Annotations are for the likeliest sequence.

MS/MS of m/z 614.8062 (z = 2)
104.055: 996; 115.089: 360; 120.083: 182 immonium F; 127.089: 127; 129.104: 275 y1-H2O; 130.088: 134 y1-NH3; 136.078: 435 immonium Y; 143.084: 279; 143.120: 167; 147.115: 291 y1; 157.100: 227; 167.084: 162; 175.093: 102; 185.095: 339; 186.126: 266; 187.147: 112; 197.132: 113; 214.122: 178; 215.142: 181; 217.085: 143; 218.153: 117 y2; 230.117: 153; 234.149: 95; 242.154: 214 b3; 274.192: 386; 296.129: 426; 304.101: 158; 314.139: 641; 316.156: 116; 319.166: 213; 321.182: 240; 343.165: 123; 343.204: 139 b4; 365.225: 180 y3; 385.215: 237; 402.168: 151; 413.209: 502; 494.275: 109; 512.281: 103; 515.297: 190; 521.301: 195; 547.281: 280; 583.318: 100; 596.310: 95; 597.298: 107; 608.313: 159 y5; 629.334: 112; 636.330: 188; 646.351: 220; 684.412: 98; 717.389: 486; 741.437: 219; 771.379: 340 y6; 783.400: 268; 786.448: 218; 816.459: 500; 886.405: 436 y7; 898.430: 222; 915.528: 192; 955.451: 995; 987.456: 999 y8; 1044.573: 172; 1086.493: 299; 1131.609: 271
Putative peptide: AGITDYNEFAK [very strong, 99%]
Mods: none
Elemental formula: C55H81N13O19
Calculated monoisotopic mass: 1227.5772 Da
Intensity explained: 23%
Bond coverage: 7 of 10

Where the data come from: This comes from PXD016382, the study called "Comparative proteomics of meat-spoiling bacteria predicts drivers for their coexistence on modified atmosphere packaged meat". Proteolysis was carried out with trypsin. MS2 spectra: HCD, acquired on Q Exactive HF-X.